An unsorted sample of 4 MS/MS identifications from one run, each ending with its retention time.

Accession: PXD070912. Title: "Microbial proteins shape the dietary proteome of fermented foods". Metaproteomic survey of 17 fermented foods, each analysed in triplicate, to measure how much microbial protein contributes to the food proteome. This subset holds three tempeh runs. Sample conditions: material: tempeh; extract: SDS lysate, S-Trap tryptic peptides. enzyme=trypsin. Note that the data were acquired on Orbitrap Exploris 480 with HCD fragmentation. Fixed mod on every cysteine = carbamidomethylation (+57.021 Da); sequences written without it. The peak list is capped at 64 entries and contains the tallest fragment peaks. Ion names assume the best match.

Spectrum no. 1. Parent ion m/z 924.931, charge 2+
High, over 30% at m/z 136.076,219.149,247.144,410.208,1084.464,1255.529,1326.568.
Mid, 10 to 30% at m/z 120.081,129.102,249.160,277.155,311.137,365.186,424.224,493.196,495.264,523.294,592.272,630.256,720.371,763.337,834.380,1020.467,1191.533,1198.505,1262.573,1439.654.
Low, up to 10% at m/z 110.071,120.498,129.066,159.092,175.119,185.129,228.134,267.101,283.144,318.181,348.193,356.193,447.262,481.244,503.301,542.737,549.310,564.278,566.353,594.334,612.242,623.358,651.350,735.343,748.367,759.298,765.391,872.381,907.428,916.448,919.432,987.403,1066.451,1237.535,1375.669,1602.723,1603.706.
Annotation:
267.101	y2 +TM(ox)
493.196	y4 +PE
630.256	y5 +H
759.298	y6 +E
872.381	y7 +I
987.403	y8 +D
1084.464	y9 +P
542.737	y9^2
1198.505	y10 +N
1255.529	y11 +G
1326.568	y12 +A
1439.654	y13 +L
1602.723	y14 +Y
247.144	b2 +VF
410.208	b3 +Y
523.294	b4 +L
594.334	b5 +A
651.350	b6 +G
765.391	b7 +N
612.242	y5-H2O
1020.467	y9-CH4SO
1066.451	y9-H2O
1191.533	y11-CH4SO
1237.535	y11-H2O
1262.573	y12-CH4SO
748.367	b7-NH3
219.149	a2
623.358	a6
129.066	int AG
185.129	int LA
249.160	int YL-CO
277.155	int YL
283.144	int FY-CO
311.137	int FY
348.193	int YLA
356.193	int LAGN
424.224	int FYL
495.264	int FYLA
592.272	int PDIEH
110.071	imm H
120.081	imm F
136.076	imm Y
Top candidate: VFYLAGNPDIEHPETM(ox)
P(correct): 0.98
Lower-ranked matches: none found
Recorded at 77.6 min

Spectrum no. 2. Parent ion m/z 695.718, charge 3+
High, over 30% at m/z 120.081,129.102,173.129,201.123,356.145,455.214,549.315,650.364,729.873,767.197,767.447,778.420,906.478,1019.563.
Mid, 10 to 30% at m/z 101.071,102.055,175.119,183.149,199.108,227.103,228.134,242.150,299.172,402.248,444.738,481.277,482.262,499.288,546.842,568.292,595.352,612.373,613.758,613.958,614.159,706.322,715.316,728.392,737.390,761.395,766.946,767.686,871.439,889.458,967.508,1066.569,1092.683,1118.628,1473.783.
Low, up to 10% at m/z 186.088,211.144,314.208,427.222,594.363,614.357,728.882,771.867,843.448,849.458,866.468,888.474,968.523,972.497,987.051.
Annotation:
175.119	y1 +R
402.248	y3 +NL
549.315	y4 +F
650.364	y5 +T
778.420	y6 +Q
906.478	y7 +Q
1019.563	y8 +I
1118.628	y9 +V
1473.783	y12 +PEE
737.390	y12^2
201.123	b2 +SL
314.208	b3 +L
499.288	b5 +NA
612.373	b6 +L
967.508	b9 +PEE
1066.569	b10 +V
761.395	y6-NH3
888.474	y7-H2O
889.458	y7-NH3
444.738	y7-H2O^2
728.882	y12-NH3^2
481.277	b5-H2O
482.262	b5-NH3
594.363	b6-H2O
595.352	b6-NH3
173.129	a2
183.149	int LP-CO
186.088	int NA
199.108	int PE-CO
211.144	int LP
227.103	int PE
228.134	int LN
242.150	int IQ
299.172	int LNA
356.145	int PEE
455.214	int PEEV
101.071	imm Q
102.055	imm E
120.081	imm F
Top candidate: SLLNALPEEVIQQTFNLR
P(correct): 0.99
Lower-ranked matches: none found
Recorded at 116.9 min

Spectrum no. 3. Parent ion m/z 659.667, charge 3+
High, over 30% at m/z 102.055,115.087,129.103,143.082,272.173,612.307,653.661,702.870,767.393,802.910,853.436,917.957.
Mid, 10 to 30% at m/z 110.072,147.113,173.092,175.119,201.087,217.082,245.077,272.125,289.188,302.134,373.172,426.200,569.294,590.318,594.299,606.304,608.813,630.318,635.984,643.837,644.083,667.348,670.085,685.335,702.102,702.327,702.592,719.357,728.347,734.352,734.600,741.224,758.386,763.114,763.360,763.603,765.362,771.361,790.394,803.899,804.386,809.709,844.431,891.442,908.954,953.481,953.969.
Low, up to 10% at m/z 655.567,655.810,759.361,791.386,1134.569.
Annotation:
147.113	y1 +K
289.188	y3 +AA
590.318	y6 +TAE
719.357	y7 +E
790.394	y8 +A
891.442	y9 +T
1134.569	y11 +N(deam)K
667.348	y13^2 +AK
702.870	y14^2 +A
767.393	y15^2 +E
802.910	y16^2 +A
853.436	y17^2 +T
569.294	y17^3
917.957	y18^2 +E
612.307	y18^3
953.481	y19^2 +A
635.984	y19^3
143.082	b2 +AA
272.125	b3 +E
373.172	b4 +T
594.299	b12^2
129.103	y1-H2O
702.327	y7-NH3
758.386	y15-H2O^2
844.431	y17-H2O^2
908.954	y18-H2O^2
426.200	b5-H2O
685.335	b14-H2O^2
115.087	a2
653.661	p-H2O^3
173.092	int TA
201.087	int AE
302.134	int AET
102.055	imm E
Top candidate: AAETAEAAKN(deam)KTAETAEAAK
P(correct): 0.98
Lower-ranked matches: none found
Recorded at 34.1 min

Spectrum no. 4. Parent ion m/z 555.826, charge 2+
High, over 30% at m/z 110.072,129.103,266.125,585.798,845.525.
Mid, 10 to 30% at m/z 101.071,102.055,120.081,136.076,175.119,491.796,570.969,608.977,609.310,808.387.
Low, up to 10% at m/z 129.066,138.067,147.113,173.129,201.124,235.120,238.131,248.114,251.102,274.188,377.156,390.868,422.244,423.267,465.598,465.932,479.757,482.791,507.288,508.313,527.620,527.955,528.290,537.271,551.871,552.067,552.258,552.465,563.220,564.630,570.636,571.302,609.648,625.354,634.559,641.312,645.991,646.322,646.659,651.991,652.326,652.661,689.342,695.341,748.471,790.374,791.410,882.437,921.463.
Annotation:
175.119	y1 +R
274.188	y2 +V
748.471	y6
845.525	y7 +P
423.267	y7^2
491.796	y8^2 +H
129.066	b2 +AG
266.125	b3 +H
482.791	y8-H2O^2
248.114	b3-H2O
101.071	a2
238.131	a3
235.120	int HP
110.072	imm H
120.081	imm F
Top candidate: AGHPTFLLVR
P(correct): 0.98
Lower-ranked matches: none found
Recorded at 56.0 min